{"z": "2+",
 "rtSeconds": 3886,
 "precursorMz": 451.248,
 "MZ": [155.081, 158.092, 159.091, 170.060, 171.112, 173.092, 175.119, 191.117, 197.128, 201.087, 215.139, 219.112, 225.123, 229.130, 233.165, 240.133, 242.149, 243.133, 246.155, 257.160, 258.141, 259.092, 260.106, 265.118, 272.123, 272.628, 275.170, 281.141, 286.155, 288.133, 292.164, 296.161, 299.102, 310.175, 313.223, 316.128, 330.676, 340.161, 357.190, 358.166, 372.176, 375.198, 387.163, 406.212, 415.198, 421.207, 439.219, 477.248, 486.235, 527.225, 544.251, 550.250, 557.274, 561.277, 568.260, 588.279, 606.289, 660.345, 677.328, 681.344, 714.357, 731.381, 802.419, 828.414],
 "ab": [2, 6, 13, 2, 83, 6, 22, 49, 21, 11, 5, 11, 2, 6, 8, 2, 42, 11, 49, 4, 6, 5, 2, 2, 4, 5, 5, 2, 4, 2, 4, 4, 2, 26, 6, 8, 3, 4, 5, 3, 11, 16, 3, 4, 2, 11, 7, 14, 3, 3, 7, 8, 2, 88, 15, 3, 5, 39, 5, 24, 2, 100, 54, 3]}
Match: VAAVWEAR
Estimated probability: 99%
Alternatives: n/a
PTMs: none; Formula: C41H64N12O11; Theoretical neutral mass: 900.4818 Da; Backbone bonds with an ion: 7 of 7; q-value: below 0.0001; Neutral mass: 900.481 Da
Assignments:
| m/z | ion |
|---|---|
| 158.092 | y1-NH3 |
| 159.091 | immonium W |
| 171.112 | b2 |
| 173.092 | internal-EA-CO |
| 175.119 | y1 |
| 201.087 | internal-EA |
| 229.130 | y2-NH3 |
| 242.149 | b3 |
| 246.155 | y2 |
| 272.628 | y4-NH3++ |
| 281.141 | y4++ |
| 286.155 | internal-VW |
| 288.133 | internal-WE-CO |
| 316.128 | internal-WE |
| 330.676 | y5++ |
| 357.190 | y3-H2O |
| 375.198 | y3 |
| 387.163 | internal-WEA |
| 415.198 | internal-VWE |
| 486.235 | internal-AVWE |
| 544.251 | y4-NH3 |
| 561.277 | y4 |
| 660.345 | y5 |
| 714.357 | y6-NH3 |
| 731.381 | y6 |
| 802.419 | y7 |

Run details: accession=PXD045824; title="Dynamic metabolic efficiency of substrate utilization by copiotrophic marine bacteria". The study's record names Alteromonas macleodii and Ruegeria pomeroyi DSS-3. Conditions of this sample: strain: DSS-3; material: cells; medium: acetate. The enzyme used for digestion was trypsin. The mass spectrometer used for acquisition was Orbitrap Fusion.